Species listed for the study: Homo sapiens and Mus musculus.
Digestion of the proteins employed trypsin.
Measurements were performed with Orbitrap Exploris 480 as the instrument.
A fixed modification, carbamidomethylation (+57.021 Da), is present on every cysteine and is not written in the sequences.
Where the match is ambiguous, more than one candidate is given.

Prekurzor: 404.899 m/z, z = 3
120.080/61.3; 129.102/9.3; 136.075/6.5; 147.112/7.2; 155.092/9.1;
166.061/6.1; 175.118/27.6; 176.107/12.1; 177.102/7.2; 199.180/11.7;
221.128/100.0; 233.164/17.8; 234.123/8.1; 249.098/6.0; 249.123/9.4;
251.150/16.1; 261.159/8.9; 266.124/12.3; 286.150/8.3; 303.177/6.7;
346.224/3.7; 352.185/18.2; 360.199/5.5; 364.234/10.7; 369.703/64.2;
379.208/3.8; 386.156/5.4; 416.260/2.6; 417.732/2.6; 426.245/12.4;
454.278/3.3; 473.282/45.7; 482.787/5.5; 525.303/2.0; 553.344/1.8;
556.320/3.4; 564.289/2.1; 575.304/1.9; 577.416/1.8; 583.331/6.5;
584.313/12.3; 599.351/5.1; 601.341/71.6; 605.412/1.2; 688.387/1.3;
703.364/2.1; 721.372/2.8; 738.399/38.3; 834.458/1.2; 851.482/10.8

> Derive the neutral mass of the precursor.
1211.675 Da, where the mass equals 3 times (m/z − 1.00728).

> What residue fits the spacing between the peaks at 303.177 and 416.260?
The two peaks differ by 113.083; this matches leucine or isoleucine (L/I), residue mass 113.084.

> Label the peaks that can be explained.
120.080	imm(F)
175.118	y1
221.128	a2
233.164	internal-FL-CO
249.123	b2
251.150	internal-LH
261.159	internal-FL
266.124	internal-HQ
286.150	y2-NH3
303.177	y2
364.234	internal-LLH
369.703	y6(2+)
379.208	internal-LHQ
416.260	y3
417.732	y7-NH3(2+)
426.245	y7(2+)
473.282	y4
482.787	y8(2+)
556.320	y9(2+)
584.313	y5-NH3
601.341	y5
721.372	y6-NH3
738.399	y6
834.458	y7-NH3
851.482	y7

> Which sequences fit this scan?
TFLLHQGIQR [99%]

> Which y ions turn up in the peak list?
y1, y2, y3, y4, y5, y6, y7, y8 and y9.

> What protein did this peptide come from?
Kinesin-like protein KIF1A (KIF1A, Q12756, Homo sapiens), residues 1166 to 1175; it is shared, with other genes numbering 3.

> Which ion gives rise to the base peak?
The peak at m/z 221.128 is the ion a2, which here means the first 2 residues (TF), charge 1+, minus CO.